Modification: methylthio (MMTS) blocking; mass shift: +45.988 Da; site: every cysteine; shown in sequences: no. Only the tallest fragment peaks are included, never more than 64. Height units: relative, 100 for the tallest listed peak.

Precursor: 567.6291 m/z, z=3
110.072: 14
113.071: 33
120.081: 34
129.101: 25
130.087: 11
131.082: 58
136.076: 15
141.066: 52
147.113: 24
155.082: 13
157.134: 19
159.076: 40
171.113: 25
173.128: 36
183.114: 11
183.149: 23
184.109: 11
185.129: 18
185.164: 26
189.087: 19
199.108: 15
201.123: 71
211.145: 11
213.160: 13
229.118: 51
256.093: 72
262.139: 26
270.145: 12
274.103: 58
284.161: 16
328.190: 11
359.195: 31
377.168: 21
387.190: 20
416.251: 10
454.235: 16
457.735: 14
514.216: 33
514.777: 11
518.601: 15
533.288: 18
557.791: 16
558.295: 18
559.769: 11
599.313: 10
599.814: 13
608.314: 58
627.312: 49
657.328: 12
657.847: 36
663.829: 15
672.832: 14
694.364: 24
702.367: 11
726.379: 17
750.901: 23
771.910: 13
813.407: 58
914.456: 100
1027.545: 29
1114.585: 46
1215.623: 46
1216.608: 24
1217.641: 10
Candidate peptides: {"GTDLVTSLTSVLHDDK": "99%"}
Mods: none; Formula: C72H121N19O28; Error: +1.5 ppm; Share of listed intensity explained: 71%; Order not shown by the fragments: G1-T2, L12-H13
Explained peaks:
* 914.456 = y8
* 256.093 = b3-18
* 201.123 = int(VT)
* 274.103 = b3
* 608.314 = y11^2
* 813.407 = y7
* 131.082 = a2
* 141.066 = b2-18
* 229.118 = int(DL)
* 627.312 = y5
* 1114.585 = y10
* 1215.623 = y11
* 159.076 = b2
* 657.847 = y12^2
* 173.128 = int(VT-28)
* 359.195 = a4
* 1027.545 = y9
* 185.164 = int(LV-28)
* 262.139 = y2
* 129.101 = y1-18
* 147.113 = y1
* 377.168 = y3
* 387.190 = b4
* 189.087 = y3^2
* 558.295 = y10^2+i
* 726.379 = y6
* 557.791 = y10^2
* 110.072 = imm H
* 457.735 = y8^2
* 771.910 = y14^2
* 213.160 = int(LV)
* 599.814 = y11-18^2+i
* 183.114 = int(VT-18)
* 328.190 = int(DLV)
* 130.087 = y1-17
* 599.313 = y11-18^2

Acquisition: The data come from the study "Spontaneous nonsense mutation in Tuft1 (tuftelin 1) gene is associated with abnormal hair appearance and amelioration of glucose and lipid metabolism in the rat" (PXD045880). Derived from Rattus norvegicus. The sample: strain: BXH6 recombinant inbred; material: liver; genotype: wild type. Proteolytic enzyme: trypsin. Precursors were fragmented using HCD; instrument: Orbitrap Exploris 480.